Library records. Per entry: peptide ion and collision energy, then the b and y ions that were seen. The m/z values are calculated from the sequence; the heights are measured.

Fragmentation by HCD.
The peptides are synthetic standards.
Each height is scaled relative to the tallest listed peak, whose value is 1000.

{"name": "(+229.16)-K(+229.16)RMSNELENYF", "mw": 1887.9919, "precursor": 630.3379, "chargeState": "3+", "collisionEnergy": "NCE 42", "mz_values": [1204.687,1075.645,780.932,723.911,659.389,602.847,587.428,538.326,481.305,437.788,372.268,329.150,294.218,166.086], "intensity_values": [20,10,220,310,240,1000,70,250,50,10,70,90,30,350], "assignment": ["b6","b5","b9++","b8++","b7++","b6++","b1","b5++","b4++","b3++","b2++","y2","b1++","y1"]}

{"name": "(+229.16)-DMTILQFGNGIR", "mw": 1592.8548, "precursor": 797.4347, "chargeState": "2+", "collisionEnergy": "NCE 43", "mz_values": [1249.672,1118.632,1017.584,931.512,904.500,803.453,791.416,690.369,663.357,577.285,516.289,476.238,459.267,345.197,288.203,175.119], "intensity_values": [240,60,80,220,240,380,70,720,140,970,120,410,80,1000,50,810], "assignment": ["y11","y10","y9","b6","y8","b5","y7","b4","y6","b3","y5","b2","y4","b1","y2","y1"]}

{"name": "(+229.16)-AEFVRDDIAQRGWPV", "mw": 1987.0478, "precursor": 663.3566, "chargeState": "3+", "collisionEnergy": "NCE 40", "mz_values": [1156.575,1041.548,926.521,844.431,813.437,794.426,779.910,742.399,687.864,676.387,623.835,614.341,588.317,577.318,531.775,474.261,430.250,416.748,401.218,301.207,215.139], "intensity_values": [90,70,330,40,160,20,80,50,160,180,140,80,130,430,770,240,330,80,30,110,1000], "assignment": ["y10","y9","y8","y14++","y7","b12++","y13++","y6","b10++","b4","b9++","y5","b8++","b3","b7++","b6++","b2","b5++","y3","b1","y2"]}

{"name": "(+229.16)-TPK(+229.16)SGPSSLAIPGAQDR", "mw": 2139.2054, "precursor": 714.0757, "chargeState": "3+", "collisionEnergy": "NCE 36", "mz_values": [1497.904,1384.820,1355.691,1268.659,1211.638,1114.585,1027.553,983.554,940.521,905.505,827.437,756.400,749.456,692.914,657.395,643.316,600.853,557.337,546.263,465.295,436.784,393.268,331.218,322.162,175.119], "intensity_values": [36,71,71,107,71,36,71,107,71,571,250,107,464,1000,428,821,250,107,71,143,71,36,250,107,357], "assignment": ["b11","b10","y14","y13","y12","y11","y10","b16++","y9","y16++","y8","y7","b11++","b10++","b9++","y6","b8++","b7++","y5","b5++","b4++","b3++","b1","y6++","y1"]}

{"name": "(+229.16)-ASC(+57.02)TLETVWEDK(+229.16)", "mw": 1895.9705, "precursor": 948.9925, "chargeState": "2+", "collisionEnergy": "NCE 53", "mz_values": [992.492,891.444,762.402,649.318,620.345,548.270,491.303,388.239,376.276,301.207], "intensity_values": [20,150,150,460,40,620,70,640,410,1000], "assignment": ["b7","b6","b5","b4","y3","b3","y2","b2","y1","b1"]}

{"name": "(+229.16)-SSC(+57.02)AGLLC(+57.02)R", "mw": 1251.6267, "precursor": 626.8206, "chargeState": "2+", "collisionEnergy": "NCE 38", "mz_values": [936.439,918.492,849.407,805.408,692.323,689.376,635.302,618.339,564.265,448.234,404.234,335.150,317.202,175.119], "intensity_values": [200,340,90,850,1000,210,140,310,230,80,90,100,270,700], "assignment": ["y8","b7","y7","b6","b5","y6","b4","y5","b3","y3","b2","y2","b1","y1"]}

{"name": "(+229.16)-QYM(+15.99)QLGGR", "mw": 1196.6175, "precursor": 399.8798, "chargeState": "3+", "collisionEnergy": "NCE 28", "mz_values": [677.340,668.328,530.305,521.292,402.246,339.174,289.162,232.140,201.627,175.119], "intensity_values": [110,30,310,200,520,80,1000,70,20,150], "assignment": ["y6","b3","y5","b2","y4","y6++","y3","y2","y4++","y1"]}